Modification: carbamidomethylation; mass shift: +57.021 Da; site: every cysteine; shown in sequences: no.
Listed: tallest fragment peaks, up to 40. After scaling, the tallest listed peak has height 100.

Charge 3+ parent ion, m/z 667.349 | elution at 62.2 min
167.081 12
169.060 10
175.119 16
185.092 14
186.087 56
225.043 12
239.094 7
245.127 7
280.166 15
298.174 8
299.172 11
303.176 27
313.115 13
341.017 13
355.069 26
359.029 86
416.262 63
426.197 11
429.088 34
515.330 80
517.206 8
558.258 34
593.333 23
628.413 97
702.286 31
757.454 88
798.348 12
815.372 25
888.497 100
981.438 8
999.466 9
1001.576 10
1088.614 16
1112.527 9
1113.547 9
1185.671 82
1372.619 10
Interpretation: GQIDQCIPSLMELVLQR
Est. probability: 0.99
PTMs: only the fixed ones
Calculated mass: 1999.0231 Da
Bonds covered: 13 of 16
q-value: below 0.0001
Source protein: Importin N-terminal domain-containing protein (NEZAVI_LOCUS779, A0A9P0E1T0)
Position in protein: 748-764
Species: Nezara viridula
Precursor neutral mass: 1999.025 Da
Residues whose order the peaks leave open: G1-Q2, D4-C6
What each peak is:
167.081 12 internal-PS-H2O
169.060 10 b2-NH3
175.119 16 y1
185.092 14 internal-PS
186.087 56 b2
225.043 12 ?
239.094 7 ?
245.127 7 ?
280.166 15 internal-IPS-H2O
298.174 8 internal-IPS
299.172 11 b3
303.176 27 y2
313.115 13 ?
341.017 13 ?
355.069 26 ?
359.029 86 ?
416.262 63 y3
426.197 11 ?
429.088 34 ?
515.330 80 y4
517.206 8 internal-IDQC
558.258 34 internal-PSLME
593.333 23 y10^2
628.413 97 y5
702.286 31 b6
757.454 88 y6
798.348 12 b7-NH3
815.372 25 b7
888.497 100 y7
981.438 8 b9-H2O
999.466 9 b9
1001.576 10 y8
1088.614 16 y9
1112.527 9 b10
1113.547 9 ?
1185.671 82 y10
1372.619 10 b12

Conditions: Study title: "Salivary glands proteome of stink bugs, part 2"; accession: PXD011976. The material is from Nezara viridula. Sample conditions: material: salivary glands; sex and stage: mature female; extract: soluble protein extract, trypsin digest. Digestion was done with trypsin. Run on Q Exactive Plus.